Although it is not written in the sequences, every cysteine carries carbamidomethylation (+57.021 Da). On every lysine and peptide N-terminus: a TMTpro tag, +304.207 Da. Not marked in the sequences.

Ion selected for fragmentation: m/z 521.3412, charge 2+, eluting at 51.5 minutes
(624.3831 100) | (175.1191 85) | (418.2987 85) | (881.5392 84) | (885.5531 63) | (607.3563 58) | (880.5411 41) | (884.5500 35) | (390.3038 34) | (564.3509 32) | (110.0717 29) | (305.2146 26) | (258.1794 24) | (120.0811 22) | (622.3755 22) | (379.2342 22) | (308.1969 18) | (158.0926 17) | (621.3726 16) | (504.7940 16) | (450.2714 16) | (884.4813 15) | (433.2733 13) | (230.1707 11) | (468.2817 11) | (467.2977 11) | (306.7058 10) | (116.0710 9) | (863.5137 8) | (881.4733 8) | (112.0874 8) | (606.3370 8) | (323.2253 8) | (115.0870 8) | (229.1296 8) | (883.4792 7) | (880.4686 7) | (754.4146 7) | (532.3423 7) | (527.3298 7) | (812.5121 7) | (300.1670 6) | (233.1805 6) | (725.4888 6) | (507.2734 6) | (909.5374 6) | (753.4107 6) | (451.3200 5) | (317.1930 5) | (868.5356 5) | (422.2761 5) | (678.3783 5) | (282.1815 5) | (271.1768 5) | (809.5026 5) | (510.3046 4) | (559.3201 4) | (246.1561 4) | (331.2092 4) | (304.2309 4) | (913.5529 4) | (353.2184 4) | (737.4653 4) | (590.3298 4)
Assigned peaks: 175.1191 is y_1; 246.1561 is y_2; 317.1930 is y_3; 527.3298 is y_5; 624.3831 is y_6; 418.2987 is b_1; 725.4888 is b_4; 158.0926 is y_1-NH3; 229.1296 is y_2-NH3; 300.1670 is y_3-NH3; 510.3046 is y_5-NH3; 607.3563 is y_6-NH3; 390.3038 is a_1; 282.1815 is internal PIA; 308.1969 is internal PPI; 353.2184 is internal PIAA; 379.2342 is internal PPIA; 450.2714 is internal PPIAA; 112.0874 is Imm-R-NH3; 305.2146 is intact tag
Peptide: IPPIAAR
Confidence: 0.80

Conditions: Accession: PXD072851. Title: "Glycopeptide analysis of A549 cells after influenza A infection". Sample details: organism: Homo sapiens; influenza A virus; strain: A549; material: cells; fraction: F14. Proteolysis was carried out with trypsin. Fragmented using HCD.